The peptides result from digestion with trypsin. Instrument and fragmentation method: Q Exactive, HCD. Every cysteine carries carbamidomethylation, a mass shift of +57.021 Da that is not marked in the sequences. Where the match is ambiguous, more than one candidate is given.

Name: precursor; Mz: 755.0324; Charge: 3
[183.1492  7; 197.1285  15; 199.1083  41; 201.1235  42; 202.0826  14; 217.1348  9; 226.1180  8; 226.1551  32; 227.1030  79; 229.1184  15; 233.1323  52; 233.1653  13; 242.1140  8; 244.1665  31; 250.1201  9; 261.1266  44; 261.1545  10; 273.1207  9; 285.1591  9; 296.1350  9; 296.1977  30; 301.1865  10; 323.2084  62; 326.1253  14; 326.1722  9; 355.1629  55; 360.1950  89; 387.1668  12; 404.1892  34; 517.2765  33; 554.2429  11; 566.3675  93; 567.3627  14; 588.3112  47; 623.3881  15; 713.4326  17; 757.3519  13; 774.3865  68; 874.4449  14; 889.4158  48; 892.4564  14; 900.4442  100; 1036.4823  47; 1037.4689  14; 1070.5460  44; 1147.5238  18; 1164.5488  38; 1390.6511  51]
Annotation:
| m/z | ion |
|---|---|
| 404.1892 | y3 +NDR |
| 517.2765 | y4 +I |
| 588.3112 | y5 +A |
| 774.3865 | y6 +W |
| 889.4158 | y7 +D |
| 1036.4823 | y8 +F |
| 1164.5488 | y9 +Q |
| 1390.6511 | y11 +PE |
| 261.1266 | b2 +M[Oxidation]L |
| 360.1950 | b3 +V |
| 273.1207 | y2-17 |
| 387.1668 | y3-17 |
| 757.3519 | y6-17 |
| 1147.5238 | y9-17 |
| 197.1285 | b2-64 |
| 296.1977 | b3-64 |
| 233.1323 | a2 |
| 199.1083 | int(PE-28) |
| 202.0826 | int(SN) |
| 226.1180 | int(QP) |
| 227.1030 | int(PE) |
| 355.1629 | int(QPE) |
Best match: M[Oxidation]LVLASNQPEQFDWAINDR
How sure: 99%
Alternatives: nothing close
Elemental formula: C99H151N27O32S; Calculated mass: 2262.0739 Da; Mass error: +0.6 ppm; Share of listed intensity explained: 57%; Bond coverage: 10 of 18; Source protein: ATPase family AAA domain-containing protein 3A (ATAD3A, Q9NVI7); Location: 448-466; Neutral mass: 2262.075 Da; Residues the ladder does not order: M1-L2, L4-Q8, P9-E10, N17-R19